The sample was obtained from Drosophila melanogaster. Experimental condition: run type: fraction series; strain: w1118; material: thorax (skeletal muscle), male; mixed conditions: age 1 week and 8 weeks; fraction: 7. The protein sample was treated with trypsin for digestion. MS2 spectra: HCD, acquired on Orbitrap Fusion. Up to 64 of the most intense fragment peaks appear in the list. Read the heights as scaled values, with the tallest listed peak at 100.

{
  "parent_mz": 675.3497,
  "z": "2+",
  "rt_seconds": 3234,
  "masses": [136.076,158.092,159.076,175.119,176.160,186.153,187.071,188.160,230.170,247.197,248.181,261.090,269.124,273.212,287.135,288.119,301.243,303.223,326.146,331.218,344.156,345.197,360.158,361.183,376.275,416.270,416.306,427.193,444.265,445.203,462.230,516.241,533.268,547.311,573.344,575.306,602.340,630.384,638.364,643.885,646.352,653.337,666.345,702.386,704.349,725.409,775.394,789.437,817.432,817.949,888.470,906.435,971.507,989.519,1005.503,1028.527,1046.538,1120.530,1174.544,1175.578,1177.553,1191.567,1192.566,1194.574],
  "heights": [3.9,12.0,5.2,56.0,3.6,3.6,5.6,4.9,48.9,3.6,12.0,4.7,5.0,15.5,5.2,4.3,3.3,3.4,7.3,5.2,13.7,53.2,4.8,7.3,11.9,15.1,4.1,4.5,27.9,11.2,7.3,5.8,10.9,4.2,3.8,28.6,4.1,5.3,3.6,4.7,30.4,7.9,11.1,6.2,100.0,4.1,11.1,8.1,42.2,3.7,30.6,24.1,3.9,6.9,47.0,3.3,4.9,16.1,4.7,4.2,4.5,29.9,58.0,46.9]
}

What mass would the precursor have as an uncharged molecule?
Multiplying (m/z − 1.00728) by 2 gives a neutral mass of 1348.685 Da.

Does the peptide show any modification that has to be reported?
Affirmative: a TMT 6/10/11-plex tag on the N-terminus.

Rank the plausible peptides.
[TMT6plex]-DVMEIATGER - 99%

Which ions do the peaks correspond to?
158.092 → y1-NH3
159.076 → TG internal
175.119 → y1
187.071 → GE internal
230.170 → intact tag
261.090 → ME internal
287.135 → y2-NH3
288.119 → TGE internal
344.156 → y3-NH3
345.197 → b1
360.158 → VME internal
361.183 → y3
416.270 → a2
444.265 → b2
445.203 → y4-NH3
462.230 → y4
516.241 → y5-NH3
533.268 → y5
547.311 → a3
575.306 → b3
646.352 → y6
666.345 → p-H2O++
704.349 → b4
775.394 → y7
789.437 → a5
817.432 → b5
888.470 → b6
906.435 → y8
971.507 → b7-H2O
989.519 → b7
1005.503 → y9
1028.527 → b8-H2O
1046.538 → b8
1175.578 → b9

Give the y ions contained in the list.
y1, y3, y4, y5, y6, y7, y8 and y9.

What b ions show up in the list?
b1, b2, b3, b4, b5, b6, b7, b8 and b9.

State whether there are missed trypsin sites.
No, none.